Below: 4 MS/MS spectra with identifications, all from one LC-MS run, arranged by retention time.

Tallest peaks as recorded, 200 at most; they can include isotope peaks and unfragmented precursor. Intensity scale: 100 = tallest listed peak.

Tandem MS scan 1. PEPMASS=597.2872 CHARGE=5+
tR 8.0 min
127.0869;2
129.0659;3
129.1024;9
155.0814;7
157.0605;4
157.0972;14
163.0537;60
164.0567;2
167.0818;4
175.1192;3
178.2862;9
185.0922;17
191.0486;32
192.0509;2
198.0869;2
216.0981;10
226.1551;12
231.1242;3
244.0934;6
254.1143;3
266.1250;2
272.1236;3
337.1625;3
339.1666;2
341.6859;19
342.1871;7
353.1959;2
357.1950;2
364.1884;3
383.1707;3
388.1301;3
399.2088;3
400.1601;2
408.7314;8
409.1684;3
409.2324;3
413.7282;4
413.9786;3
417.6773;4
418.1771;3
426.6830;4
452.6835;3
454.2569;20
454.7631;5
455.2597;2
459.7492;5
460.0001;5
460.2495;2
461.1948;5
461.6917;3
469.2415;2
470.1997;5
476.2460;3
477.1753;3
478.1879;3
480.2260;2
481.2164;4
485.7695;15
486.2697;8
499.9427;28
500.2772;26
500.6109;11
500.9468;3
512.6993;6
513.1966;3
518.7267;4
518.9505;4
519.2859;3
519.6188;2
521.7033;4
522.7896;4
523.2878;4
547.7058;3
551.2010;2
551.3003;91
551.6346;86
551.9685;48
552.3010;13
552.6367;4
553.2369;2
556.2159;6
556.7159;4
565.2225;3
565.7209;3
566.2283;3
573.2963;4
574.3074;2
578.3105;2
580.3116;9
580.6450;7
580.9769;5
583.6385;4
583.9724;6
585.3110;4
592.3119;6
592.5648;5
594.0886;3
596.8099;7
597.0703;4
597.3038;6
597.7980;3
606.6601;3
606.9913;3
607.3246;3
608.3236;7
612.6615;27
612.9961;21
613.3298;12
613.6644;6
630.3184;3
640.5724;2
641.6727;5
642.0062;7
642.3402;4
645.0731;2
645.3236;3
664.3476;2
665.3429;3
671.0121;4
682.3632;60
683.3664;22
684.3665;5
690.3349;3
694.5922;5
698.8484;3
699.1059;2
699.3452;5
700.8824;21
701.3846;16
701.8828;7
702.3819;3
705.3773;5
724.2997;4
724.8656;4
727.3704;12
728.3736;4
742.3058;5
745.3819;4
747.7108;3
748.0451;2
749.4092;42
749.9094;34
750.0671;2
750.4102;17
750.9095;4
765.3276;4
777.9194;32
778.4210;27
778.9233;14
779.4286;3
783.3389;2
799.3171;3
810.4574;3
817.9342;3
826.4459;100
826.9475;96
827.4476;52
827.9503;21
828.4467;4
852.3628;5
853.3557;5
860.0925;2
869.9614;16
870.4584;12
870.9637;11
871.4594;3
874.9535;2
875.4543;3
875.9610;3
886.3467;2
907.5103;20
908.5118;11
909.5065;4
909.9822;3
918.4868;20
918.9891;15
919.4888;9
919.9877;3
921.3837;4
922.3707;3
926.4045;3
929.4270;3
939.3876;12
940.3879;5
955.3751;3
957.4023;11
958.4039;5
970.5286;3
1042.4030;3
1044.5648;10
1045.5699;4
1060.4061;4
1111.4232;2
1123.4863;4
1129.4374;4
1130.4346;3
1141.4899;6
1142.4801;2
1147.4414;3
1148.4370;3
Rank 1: SCSQAGHAGSSSSPSPGPPMKHPKPSVHSR
How sure: almost certain
Modified residues: none
Chemical formula: C123H196N42O41S2
Organism: Mus musculus
Order not fixed by the main ion series: S1-C2, S3-A5, G6-A8, P19-K21, S26-V27, H28-S29
Labelled peaks:
127.0869 → internal PG-CO
129.0659 → internal AG
155.0814 → internal PG
157.0972 → internal SP-CO
163.0537 → a2
164.0567 → a2+i
167.0818 → internal SP-H2O
175.1192 → y1
185.0922 → internal SP
191.0486 → b2
192.0509 → b2+i
198.0869 → internal SQ-H2O
216.0981 → internal SQ
226.1551 → internal PK
254.1143 → internal SSP-H2O
266.1250 → internal AGH
272.1236 → internal SSP
337.1625 → internal AGHA
339.1666 → internal PSPG
341.6859 → y6(2+)
342.1871 → y6(2+)+i
357.1950 → internal PMK
388.1301 → b4-H2O
399.2088 → y3
400.1601 → b9(2+)
454.2569 → y8(2+)
454.7631 → y8(2+)+i
477.1753 → b5
478.1879 → b11-H2O(2+)
480.2260 → internal PGPPM
499.9427 → y13(3+)
500.2772 → y13(3+)+i
500.6109 → y13(3+)+2i
500.9468 → y13(3+)+3i
518.9505 → y14(3+)
519.2859 → y14(3+)+i
519.6188 → y14(3+)+2i
521.7033 → b12-H2O(2+)
522.7896 → y9(2+)
523.2878 → y9(2+)+i
551.3003 → y15(3+)
551.6346 → y15(3+)+i
551.9685 → y15(3+)+2i
552.3010 → y15(3+)+3i
565.2225 → b13-H2O(2+)
565.7209 → b13-H2O(2+)+i
580.3116 → y16(3+)
580.6450 → y16(3+)+i
580.9769 → y16(3+)+2i
585.3110 → y5
608.3236 → internal PGPPMK
612.6615 → y17(3+)
612.9961 → y17(3+)+i
613.3298 → y17(3+)+2i
613.6644 → y17(3+)+3i
641.6727 → y18(3+)
642.0062 → y18(3+)+i
642.3402 → y18(3+)+2i
664.3476 → y6-H2O
665.3429 → y6-NH3
682.3632 → y6
683.3664 → y6+i
684.3665 → y6+2i
700.8824 → y12(2+)
701.3846 → y12(2+)+i
701.8828 → y12(2+)+2i
702.3819 → y12(2+)+3i
747.7108 → y22(3+)
748.0451 → y22(3+)+i
749.4092 → y13(2+)
749.9094 → y13(2+)+i
750.4102 → y13(2+)+2i
750.9095 → y13(2+)+3i
777.9194 → y14(2+)
778.4210 → y14(2+)+i
778.9233 → y14(2+)+2i
779.4286 → y14(2+)+3i
799.3171 → b9
810.4574 → y7
817.9342 → y15-NH3(2+)
826.4459 → y15(2+)
826.9475 → y15(2+)+i
827.4476 → y15(2+)+2i
827.9503 → y15(2+)+3i
869.9614 → y16(2+)
870.4584 → y16(2+)+i
870.9637 → y16(2+)+2i
871.4594 → y16(2+)+3i
886.3467 → b10
907.5103 → y8
908.5118 → y8+i
909.9822 → y17-NH3(2+)
918.4868 → y17(2+)
918.9891 → y17(2+)+i
919.4888 → y17(2+)+2i
919.9877 → y17(2+)+3i
955.3751 → b11-H2O
1042.4030 → b12-H2O
1044.5648 → y9
1045.5699 → y9+i
1060.4061 → b12
1129.4374 → b13-H2O
1130.4346 → b13-H2O+i
1147.4414 → b13
1148.4370 → b13+i

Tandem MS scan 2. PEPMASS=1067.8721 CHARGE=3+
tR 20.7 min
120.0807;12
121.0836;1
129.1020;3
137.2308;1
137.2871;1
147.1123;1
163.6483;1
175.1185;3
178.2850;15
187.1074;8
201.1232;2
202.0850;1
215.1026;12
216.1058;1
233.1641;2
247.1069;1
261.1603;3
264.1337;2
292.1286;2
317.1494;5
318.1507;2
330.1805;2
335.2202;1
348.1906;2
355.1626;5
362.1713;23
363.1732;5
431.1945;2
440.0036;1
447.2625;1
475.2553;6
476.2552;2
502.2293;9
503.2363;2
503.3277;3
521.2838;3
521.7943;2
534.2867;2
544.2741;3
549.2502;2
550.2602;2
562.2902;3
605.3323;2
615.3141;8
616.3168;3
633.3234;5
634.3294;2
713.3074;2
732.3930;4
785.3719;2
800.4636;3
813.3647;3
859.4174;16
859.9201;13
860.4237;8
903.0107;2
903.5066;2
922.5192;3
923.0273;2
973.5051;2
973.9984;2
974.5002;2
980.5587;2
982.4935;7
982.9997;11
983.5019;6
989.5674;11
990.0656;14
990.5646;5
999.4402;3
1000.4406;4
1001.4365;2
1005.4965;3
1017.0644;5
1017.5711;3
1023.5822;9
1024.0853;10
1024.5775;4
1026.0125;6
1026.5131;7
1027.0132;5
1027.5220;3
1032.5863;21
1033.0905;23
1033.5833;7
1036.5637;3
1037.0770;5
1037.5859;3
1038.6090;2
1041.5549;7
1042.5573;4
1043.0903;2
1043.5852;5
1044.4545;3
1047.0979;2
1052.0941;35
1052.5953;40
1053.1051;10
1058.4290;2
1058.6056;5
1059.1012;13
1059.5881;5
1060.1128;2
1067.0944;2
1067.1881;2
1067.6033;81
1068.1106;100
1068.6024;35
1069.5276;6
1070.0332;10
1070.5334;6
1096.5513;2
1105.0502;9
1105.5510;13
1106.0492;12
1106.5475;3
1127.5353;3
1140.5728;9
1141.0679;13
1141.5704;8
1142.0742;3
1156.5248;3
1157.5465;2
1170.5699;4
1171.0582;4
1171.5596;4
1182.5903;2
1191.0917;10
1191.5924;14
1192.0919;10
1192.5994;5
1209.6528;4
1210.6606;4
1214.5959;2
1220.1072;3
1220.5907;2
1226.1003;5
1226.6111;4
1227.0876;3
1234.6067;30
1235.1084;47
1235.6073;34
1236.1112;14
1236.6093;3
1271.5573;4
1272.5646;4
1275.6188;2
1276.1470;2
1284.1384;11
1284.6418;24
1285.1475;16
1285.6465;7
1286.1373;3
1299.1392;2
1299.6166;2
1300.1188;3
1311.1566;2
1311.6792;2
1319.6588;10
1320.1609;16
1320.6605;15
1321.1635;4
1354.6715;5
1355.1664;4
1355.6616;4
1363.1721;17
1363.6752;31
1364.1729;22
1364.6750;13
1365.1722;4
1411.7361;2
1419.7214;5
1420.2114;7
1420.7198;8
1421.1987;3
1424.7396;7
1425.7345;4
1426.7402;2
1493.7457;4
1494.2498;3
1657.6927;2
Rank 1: DVFLSAVSTAASSPGNRN(+0.98)GGTPAPGSPAESLRK via the M+2 peak
How sure: highly likely
Modified residues: deamidation on N18
Chemical formula: C135H219N41O49
Organism: Mus musculus
Order not fixed by the main ion series: D1-V2, P14-N18, G19-T21, P22-A23, P24-S26, P27-E29, S30-R32
Labelled peaks:
120.0807 → imm. F
121.0836 → imm. F+i
129.1020 → y1-H2O
147.1123 → y1
187.1074 → a2
201.1232 → internal LS
215.1026 → b2
216.1058 → b2+i
233.1641 → internal FL-CO
261.1603 → internal FL
330.1805 → internal FLS-H2O
348.1906 → internal FLS
362.1713 → b3
363.1732 → b3+i
447.2625 → a4
475.2553 → b4
476.2552 → b4+i
503.3277 → y4
521.2838 → y10(2+)
544.2741 → b5-H2O
562.2902 → b5
605.3323 → y12(2+)
615.3141 → b6-H2O
616.3168 → b6-H2O+i
633.3234 → b6
634.3294 → b6+i
732.3930 → b7
800.4636 → y7
973.5051 → b10-H2O
973.9984 → y20-NH3(2+)
974.5002 → y20-NH3(2+)+i
982.4935 → y20(2+)
982.9997 → y20(2+)+i
983.5019 → y20(2+)+2i
1026.0125 → y21(2+)
1026.5131 → y21(2+)+i
1027.0132 → y21(2+)+2i
1027.5220 → y21(2+)+3i
1041.5549 → y10
1042.5573 → y10+i
1069.5276 → y22(2+)
1070.0332 → y22(2+)+i
1070.5334 → y22(2+)+2i
1096.5513 → y23-NH3(2+)
1105.0502 → y23(2+)
1105.5510 → y23(2+)+i
1106.0492 → y23(2+)+2i
1106.5475 → y23(2+)+3i
1140.5728 → y24(2+)
1141.0679 → y24(2+)+i
1141.5704 → y24(2+)+2i
1142.0742 → y24(2+)+3i
1182.5903 → y25-NH3(2+)
1191.0917 → y25(2+)
1191.5924 → y25(2+)+i
1192.0919 → y25(2+)+2i
1192.5994 → y25(2+)+3i
1209.6528 → y12
1210.6606 → y12+i
1226.1003 → y26-NH3(2+)
1226.6111 → y26-NH3(2+)+i
1234.6067 → y26(2+)
1235.1084 → y26(2+)+i
1235.6073 → y26(2+)+2i
1236.1112 → y26(2+)+3i
1275.6188 → b28-H2O(2+)
1284.1384 → y27(2+)
1284.6418 → y27(2+)+i
1285.1475 → y27(2+)+2i
1285.6465 → y27(2+)+3i
1311.1566 → y28-NH3(2+)
1319.6588 → y28(2+)
1320.1609 → y28(2+)+i
1320.6605 → y28(2+)+2i
1321.1635 → y28(2+)+3i
1354.6715 → y29-NH3(2+)
1355.1664 → y29-NH3(2+)+i
1355.6616 → y29-NH3(2+)+2i
1363.1721 → y29(2+)
1363.6752 → y29(2+)+i
1364.1729 → y29(2+)+2i
1364.6750 → y29(2+)+3i
1419.7214 → y30(2+)
1420.2114 → y30(2+)+i
1420.7198 → y30(2+)+2i
1424.7396 → y15
1425.7345 → y15+i
1426.7402 → y15+2i

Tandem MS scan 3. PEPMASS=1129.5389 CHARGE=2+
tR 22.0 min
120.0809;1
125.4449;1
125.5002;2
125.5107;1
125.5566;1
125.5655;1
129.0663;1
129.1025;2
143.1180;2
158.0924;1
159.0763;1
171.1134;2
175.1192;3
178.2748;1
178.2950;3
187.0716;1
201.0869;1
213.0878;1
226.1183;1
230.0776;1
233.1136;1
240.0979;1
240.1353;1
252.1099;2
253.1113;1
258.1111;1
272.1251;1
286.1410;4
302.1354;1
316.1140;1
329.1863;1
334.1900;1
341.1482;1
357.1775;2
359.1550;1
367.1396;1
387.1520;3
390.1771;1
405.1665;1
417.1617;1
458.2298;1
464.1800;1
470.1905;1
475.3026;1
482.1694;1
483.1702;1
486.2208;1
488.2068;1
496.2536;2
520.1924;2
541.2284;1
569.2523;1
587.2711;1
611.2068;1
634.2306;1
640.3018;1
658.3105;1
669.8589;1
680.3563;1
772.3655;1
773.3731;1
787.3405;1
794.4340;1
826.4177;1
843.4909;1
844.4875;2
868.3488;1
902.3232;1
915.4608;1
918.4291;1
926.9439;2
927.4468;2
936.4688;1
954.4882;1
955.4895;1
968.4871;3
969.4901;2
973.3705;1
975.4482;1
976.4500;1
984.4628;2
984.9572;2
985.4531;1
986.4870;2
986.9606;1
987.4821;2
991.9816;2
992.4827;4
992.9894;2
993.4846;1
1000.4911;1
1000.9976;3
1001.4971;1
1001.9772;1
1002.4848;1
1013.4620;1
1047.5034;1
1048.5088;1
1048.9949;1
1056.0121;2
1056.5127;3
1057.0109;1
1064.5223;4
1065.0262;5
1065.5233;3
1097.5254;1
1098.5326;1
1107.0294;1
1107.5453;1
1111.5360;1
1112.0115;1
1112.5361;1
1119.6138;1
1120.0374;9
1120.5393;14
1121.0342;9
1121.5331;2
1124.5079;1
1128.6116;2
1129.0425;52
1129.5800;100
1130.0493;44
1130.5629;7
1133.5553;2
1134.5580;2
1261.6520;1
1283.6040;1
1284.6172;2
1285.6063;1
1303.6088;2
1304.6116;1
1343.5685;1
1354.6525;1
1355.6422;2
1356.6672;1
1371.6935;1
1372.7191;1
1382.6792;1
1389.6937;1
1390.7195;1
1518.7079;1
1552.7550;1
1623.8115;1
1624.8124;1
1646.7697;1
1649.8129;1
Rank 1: EQPPRFAQPGTFEFEYASR via the M+1 peak
How sure: highly likely
Modified residues: none
Chemical formula: C103H145N27O31
Organism: Mus musculus
Order not fixed by the main ion series: P3-A7, P9-F12, F14-E15, Y16-S18
Labelled peaks:
120.0809 → imm. F
158.0924 → y1-NH3
175.1192 → y1
240.0979 → b2-H2O
258.1111 → b2
496.2536 → y4
772.3655 → y6
773.3731 → y6+i
826.4177 → b7
936.4688 → b8-H2O
954.4882 → b8
955.4895 → b8+i
991.9816 → y17-NH3(2+)
992.4827 → y17-NH3(2+)+i
992.9894 → y17-NH3(2+)+2i
993.4846 → y17-NH3(2+)+3i
1000.4911 → y17(2+)
1000.9976 → y17(2+)+i
1001.4971 → y17(2+)+2i
1056.0121 → y18-NH3(2+)
1056.5127 → y18-NH3(2+)+i
1057.0109 → y18-NH3(2+)+2i
1064.5223 → y18(2+)
1065.0262 → y18(2+)+i
1065.5233 → y18(2+)+2i
1120.0374 → prec-H2O(2+)
1120.5393 → prec-NH3(2+)
1121.0342 → prec-NH3(2+)+i
1121.5331 → prec-NH3(2+)+2i
1129.0425 → prec(2+)
1303.6088 → y11
1304.6116 → y11+i
1356.6672 → b12

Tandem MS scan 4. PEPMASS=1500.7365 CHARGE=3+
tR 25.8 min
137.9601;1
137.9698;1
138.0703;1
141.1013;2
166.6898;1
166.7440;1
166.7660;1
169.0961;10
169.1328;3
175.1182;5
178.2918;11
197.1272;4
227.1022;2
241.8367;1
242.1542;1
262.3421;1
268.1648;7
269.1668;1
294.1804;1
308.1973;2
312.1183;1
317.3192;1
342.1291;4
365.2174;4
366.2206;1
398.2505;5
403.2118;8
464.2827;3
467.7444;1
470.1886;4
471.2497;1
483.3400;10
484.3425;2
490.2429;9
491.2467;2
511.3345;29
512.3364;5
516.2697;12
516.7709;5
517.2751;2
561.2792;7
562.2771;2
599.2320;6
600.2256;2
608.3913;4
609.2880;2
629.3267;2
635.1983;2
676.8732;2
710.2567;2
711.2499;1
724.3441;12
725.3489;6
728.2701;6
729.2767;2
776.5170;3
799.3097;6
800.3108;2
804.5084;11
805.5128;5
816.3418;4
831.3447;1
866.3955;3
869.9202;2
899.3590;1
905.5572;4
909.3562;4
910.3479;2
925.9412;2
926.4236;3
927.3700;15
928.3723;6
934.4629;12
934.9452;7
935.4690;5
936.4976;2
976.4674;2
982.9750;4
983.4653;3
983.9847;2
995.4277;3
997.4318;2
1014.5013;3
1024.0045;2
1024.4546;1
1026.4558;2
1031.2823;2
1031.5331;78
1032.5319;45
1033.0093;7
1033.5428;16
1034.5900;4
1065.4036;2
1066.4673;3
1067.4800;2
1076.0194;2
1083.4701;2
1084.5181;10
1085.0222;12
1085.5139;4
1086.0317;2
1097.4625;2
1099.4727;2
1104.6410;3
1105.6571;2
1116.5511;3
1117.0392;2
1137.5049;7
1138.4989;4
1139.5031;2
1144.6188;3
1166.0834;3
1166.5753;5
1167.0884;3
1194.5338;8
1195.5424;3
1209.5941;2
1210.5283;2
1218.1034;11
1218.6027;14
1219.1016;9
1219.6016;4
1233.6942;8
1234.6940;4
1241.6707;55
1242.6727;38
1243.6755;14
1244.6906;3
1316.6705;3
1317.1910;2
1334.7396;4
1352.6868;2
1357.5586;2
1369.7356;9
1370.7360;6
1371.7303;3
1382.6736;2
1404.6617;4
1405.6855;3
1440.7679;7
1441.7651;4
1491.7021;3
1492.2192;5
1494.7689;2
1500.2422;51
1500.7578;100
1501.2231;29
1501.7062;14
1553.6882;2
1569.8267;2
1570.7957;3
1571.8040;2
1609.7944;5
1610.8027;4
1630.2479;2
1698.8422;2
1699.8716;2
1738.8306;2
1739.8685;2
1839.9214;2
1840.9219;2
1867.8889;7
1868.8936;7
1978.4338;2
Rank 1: RLQLPPVTQAETC(+57.02)DEEPVPAVPEDQEEAQPLPPIYASPMR via the M+2 peak
How sure: almost certain
Modified residues: carbamidomethylation on C13
Chemical formula: C196H309N51O66S2
Organism: Mus musculus
Order not fixed by the main ion series: R1-Q3, P6-V7, Q9-A10, P19-A20, P22-Q25, P33-I34, P38-M39
Labelled peaks:
141.1013 → internal PA-CO
169.0961 → internal PA
169.1328 → internal PV-CO
175.1182 → y1
197.1272 → internal PV
227.1022 → internal EP
268.1648 → internal VPA
269.1668 → internal VPA+i
294.1804 → internal PPV
308.1973 → internal LPP
342.1291 → internal PED
365.2174 → internal PVPA
366.2206 → internal PVPA+i
398.2505 → b3
403.2118 → y3
464.2827 → internal PVPAV
467.7444 → y8(2+)
470.1886 → internal PEDQ
483.3400 → a4
484.3425 → a4+i
490.2429 → y4
491.2467 → y4+i
511.3345 → b4
512.3364 → b4+i
516.2697 → y9(2+)
516.7709 → y9(2+)+i
517.2751 → y9(2+)+2i
561.2792 → y5
562.2771 → y5+i
599.2320 → internal PEDQE
608.3913 → b5
609.2880 → internal PAVPED
629.3267 → internal PPIYAS
724.3441 → y6
725.3489 → y6+i
728.2701 → internal PEDQEE
729.2767 → internal PEDQEE+i
776.5170 → a7
804.5084 → b7
805.5128 → b7+i
869.9202 → b15(2+)
905.5572 → b8
925.9412 → b16-NH3(2+)
982.9750 → b17(2+)
1014.5013 → y9-NH3
1024.0045 → b18-NH3(2+)
1031.5331 → y9
1032.5319 → y9+i
1033.5428 → y9+2i
1084.5181 → y19(2+)
1085.0222 → y19(2+)+i
1104.6410 → b10
1116.5511 → b20(2+)
1144.6188 → y10
1166.0834 → b21(2+)
1166.5753 → b21(2+)+i
1209.5941 → y22-NH3(2+)
1218.1034 → y22(2+)
1218.6027 → y22(2+)+i
1219.1016 → y22(2+)+2i
1219.6016 → y22(2+)+3i
1233.6942 → b11
1234.6940 → b11+i
1241.6707 → y11
1242.6727 → y11+i
1243.6755 → y11+2i
1334.7396 → b12
1352.6868 → y12-NH3
1369.7356 → y12
1370.7360 → y12+i
1371.7303 → y12+2i
1440.7679 → y13
1441.7651 → y13+i
1494.7689 → b13
1609.7944 → b14
1610.8027 → b14+i
1698.8422 → y15
1738.8306 → b15
1867.8889 → b16
1868.8936 → b16+i

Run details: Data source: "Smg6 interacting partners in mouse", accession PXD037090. The sample was prepared from Mus musculus. Recorded for this sample: material: chromatoid body from testis; genotype: control (Smg6 floxed, Ngn3-Cre negative); extract: DDX4 immunoprecipitation (chromatoid body isolation). Digestion enzyme: trypsin. Instrument: LTQ Orbitrap Elite (fragmentation by HCD).